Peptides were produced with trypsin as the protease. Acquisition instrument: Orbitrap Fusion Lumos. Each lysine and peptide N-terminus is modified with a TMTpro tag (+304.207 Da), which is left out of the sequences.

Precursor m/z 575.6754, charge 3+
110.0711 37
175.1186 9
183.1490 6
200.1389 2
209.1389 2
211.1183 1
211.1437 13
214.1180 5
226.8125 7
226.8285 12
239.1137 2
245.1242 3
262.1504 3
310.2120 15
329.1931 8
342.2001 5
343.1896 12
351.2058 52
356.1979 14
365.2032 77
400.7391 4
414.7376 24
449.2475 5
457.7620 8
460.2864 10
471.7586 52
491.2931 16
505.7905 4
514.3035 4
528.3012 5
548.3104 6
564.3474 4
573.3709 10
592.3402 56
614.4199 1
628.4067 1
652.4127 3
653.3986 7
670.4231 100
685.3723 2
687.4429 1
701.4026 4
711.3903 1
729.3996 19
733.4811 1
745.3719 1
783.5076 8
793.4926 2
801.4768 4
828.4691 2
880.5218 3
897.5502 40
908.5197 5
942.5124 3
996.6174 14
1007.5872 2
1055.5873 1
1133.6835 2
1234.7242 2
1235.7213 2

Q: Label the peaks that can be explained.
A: 175.1186 y_1, 262.1504 y_2, 460.2864 y_4, 573.3709 y_5, 670.4231 y_6, 783.5076 y_7, 897.5502 y_8, 996.6174 y_9, 1133.6835 y_10, 1234.7242 y_11, 491.2931 b_1, 592.3402 b_2, 729.3996 b_3, 365.2032 b_3²⁺, 828.4691 b_4, 414.7376 b_4²⁺, 942.5124 b_5, 471.7586 b_5²⁺, 1055.5873 b_6, 528.3012 b_6²⁺, 245.1242 y_2-NH3, 652.4127 y_6-H2O, 653.3986 y_6-NH3, 880.5218 y_8-NH3, 711.3903 b_3-H2O, 356.1979 b_3-H2O²⁺, 564.3474 a_2, 701.4026 a_3, 183.1490 internal-IP-CO, 211.1183 internal-TH-CO, 211.1437 internal-IP, 214.1180 internal-VN, 239.1137 internal-TH, 310.2120 internal-PLV, 110.0711 imm(H), 1235.7213 y_11 iso1

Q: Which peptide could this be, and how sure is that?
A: WTHVNIPLVVSR
Est. probability: 0.99

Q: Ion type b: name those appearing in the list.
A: b1, b2, b3, b4, b5 and b6.

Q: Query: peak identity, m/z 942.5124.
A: What appears at m/z 942.5124 is b_5, namely the first 5 residues (WTHVN), charge 1+.